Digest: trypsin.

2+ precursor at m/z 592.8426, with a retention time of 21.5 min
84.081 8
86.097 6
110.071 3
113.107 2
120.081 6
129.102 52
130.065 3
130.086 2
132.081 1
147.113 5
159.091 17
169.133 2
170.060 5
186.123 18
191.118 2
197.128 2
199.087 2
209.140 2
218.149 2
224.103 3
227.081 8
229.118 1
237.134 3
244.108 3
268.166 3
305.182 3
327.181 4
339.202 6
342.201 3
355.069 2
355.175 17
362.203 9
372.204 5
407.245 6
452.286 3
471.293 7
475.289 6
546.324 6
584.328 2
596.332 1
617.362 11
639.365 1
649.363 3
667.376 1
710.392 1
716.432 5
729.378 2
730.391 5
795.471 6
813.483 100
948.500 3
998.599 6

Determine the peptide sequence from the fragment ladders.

Precursor m/z 592.8426, charge 2+, neutral mass 1183.671 Da.

Here is the y series, read from the C-terminus and starting from water plus a proton (19.018):
y1 147.113: +128.095 = K
y2 218.149: +71.036 = A
y3 305.182: +87.033 = S
y4 362.203: +57.021 = G
y5 475.289: +113.086 = L/I
y6 546.324: +71.035 = A
y7 617.362: +71.038 = A
y8 716.432: +99.070 = V
y9 813.483: +97.051 = P
y11 998.599: +185.116 = a gap consistent with G + K
Step from the final y ion to the whole peptide (MH+): 186.08 = W

b series from the N-terminal end, starting value H+ (1.007):
b2 244.108: +243.101 = a gap consistent with D + Q, or E + N, or G + W
b3 372.204: +128.096 = K
b? 639.365: +267.161 = a gap, not read here
b? 710.392: +71.027 = A

Given the precursor mass, the b ion at 244.108 and the y ion at 998.599 break bonds that are 57.02 apart: G

So the match is WGKPVAAIGSAK, and its mass works out to 1183.671 Da. The mass differences alone cannot distinguish L from I.

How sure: 0.99
Labelled peaks: 813.483 = y9; 129.102 = y1-H2O; 186.123 = int(GK); 159.091 = Imm-W; 355.175 = b3-NH3; 617.362 = y7; 362.203 = y4; 84.081 = Imm-K-NH3; 471.293 = y10 2+; 475.289 = y5; 86.097 = Imm-L/I; 795.471 = y9-H2O; 998.599 = y11; 339.202 = int(PVAA); 546.324 = y6; 407.245 = y9 2+; 372.204 = b3; 716.432 = y8; 147.113 = y1; 452.286 = int(PVAAI); 268.166 = int(PVA); 244.108 = b2; 305.182 = y3; 584.328 = parent-NH3 2+; 169.133 = int(PV-CO); 130.086 = y1-NH3; 218.149 = y2; 197.128 = int(PV); 710.392 = b7; 639.365 = b6